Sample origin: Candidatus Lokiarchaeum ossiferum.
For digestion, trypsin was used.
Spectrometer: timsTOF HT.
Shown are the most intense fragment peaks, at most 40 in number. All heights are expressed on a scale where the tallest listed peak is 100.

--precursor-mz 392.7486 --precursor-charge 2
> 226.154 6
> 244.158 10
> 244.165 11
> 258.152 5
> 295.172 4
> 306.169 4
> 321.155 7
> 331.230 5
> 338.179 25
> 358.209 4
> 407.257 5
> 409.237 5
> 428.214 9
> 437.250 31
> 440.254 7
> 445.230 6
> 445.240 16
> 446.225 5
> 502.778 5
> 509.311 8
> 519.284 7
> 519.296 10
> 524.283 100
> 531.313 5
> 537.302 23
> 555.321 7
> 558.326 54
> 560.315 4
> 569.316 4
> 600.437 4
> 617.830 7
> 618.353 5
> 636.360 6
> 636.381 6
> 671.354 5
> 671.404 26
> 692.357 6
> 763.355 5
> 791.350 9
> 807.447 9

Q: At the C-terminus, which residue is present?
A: That is lysine (K).

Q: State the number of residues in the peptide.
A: It contains 7 residues.

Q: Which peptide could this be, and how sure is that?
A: LLISNPK - near certain, 99%

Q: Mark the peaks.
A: 226.15 -> y2-H2O | 244.17 -> y2 | 358.21 -> y3 | 428.21 -> y4-NH3 | 445.24 -> y4 | 558.33 -> y5 | 671.40 -> y6

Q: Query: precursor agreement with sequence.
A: The theoretical value, m/z 392.7500, yields a relative error of -3.6 ppm.